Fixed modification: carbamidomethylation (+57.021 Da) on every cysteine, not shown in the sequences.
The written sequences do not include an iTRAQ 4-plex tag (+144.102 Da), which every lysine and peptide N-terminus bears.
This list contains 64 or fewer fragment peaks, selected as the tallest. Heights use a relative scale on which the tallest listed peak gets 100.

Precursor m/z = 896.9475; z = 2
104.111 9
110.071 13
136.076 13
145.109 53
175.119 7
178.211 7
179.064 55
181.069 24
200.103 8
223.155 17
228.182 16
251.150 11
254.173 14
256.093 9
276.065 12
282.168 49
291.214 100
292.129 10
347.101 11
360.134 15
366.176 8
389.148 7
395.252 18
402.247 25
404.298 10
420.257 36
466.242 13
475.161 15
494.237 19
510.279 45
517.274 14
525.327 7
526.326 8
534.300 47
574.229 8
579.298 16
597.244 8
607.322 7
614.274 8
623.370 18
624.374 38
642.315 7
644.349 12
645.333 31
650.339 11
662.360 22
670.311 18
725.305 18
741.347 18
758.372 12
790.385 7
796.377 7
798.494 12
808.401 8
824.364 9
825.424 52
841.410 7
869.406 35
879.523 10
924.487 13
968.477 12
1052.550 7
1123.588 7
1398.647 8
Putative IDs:
1. HIDCAQVYQNEK	0.99
Mods: only the fixed ones | Chemical formula: C71[13C]6H121N21[15N]2O24S | Mass error: -0.7 ppm | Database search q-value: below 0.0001 | Taxon: Mus musculus | Observed mass: 1791.880 Da | Order taken from the database: none
Ion assignments: y1 = 291.214, whole tag = 145.109, y5 = 825.424, b1 = 282.168, y3 = 534.300, b3 = 510.279, y2 = 420.257, b6 = 869.406, y4-NH3 = 645.333, y2-H2O = 402.247, y4 = 662.360, b2 = 395.252, b4 = 670.311, b5 = 741.347, CAQ internal = 360.134, DCAQ internal = 475.161, y3-NH3 = 517.274, a1 = 254.173, immonium H = 110.071, y6 = 924.487, immonium Y = 136.076, b7 = 968.477, y4-H2O = 644.349, DC internal = 276.065, DCA internal = 347.101, YQ internal = 292.129, y10 = 1398.647, y5-NH3 = 808.401, AQ internal = 200.103, IDC internal = 389.148, y9++ = 642.315, a6 = 841.410, y8 = 1123.588, y7 = 1052.550

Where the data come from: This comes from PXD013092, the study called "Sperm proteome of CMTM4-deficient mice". The sample material stems from Mus musculus. Sample details: material: sperm; itraq mix: Cmtm4 knockout and wild type. Enzyme used for proteolysis: trypsin. The experiment used Q Exactive as its mass spectrometer.